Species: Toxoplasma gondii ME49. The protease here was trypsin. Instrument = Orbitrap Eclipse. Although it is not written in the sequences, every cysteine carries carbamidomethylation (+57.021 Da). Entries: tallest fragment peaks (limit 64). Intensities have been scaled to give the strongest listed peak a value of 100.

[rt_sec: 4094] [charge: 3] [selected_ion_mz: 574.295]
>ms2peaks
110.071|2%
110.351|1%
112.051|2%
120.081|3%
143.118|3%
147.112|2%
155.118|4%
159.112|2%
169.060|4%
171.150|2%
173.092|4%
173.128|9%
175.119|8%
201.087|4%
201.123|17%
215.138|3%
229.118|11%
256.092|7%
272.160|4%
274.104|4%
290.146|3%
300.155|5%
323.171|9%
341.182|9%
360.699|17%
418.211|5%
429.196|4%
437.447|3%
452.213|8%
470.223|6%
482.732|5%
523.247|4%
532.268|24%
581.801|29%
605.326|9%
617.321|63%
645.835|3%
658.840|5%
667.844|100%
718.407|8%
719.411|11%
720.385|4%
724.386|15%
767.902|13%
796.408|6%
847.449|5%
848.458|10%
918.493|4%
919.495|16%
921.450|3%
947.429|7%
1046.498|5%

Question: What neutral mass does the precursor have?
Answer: It comes to 1719.863 Da, via (m/z − 1.00728) × 3.

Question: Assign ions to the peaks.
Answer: 175.119 is y1 +R, 720.385 is y6, 360.699 is y6++, 418.211 is y7++ +D, 482.732 is y8++ +E, 532.268 is y9++ +V, 581.801 is y10++ +V, 617.321 is y11++ +A, 667.844 is y12++ +T, 724.386 is y13++ +I, 767.902 is y14++ +S, 796.408 is y15++ +G, 274.104 is b3 +EGS, 947.429 is y8-NH3, 1046.498 is y9-NH3, 658.840 is y12-H2O++, 169.060 is b2-H2O, 256.092 is b3-H2O, 470.223 is b5-H2O, 173.092 is internal TA, 173.128 is internal SI-CO, 201.123 is internal SI, 215.138 is internal IT, 229.118 is internal VE, 272.160 is internal TAV, 120.081 is imm F

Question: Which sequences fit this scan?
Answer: EGSITAVVEDFQGGRR (very strong)

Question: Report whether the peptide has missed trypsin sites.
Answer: 1 in total, after R15.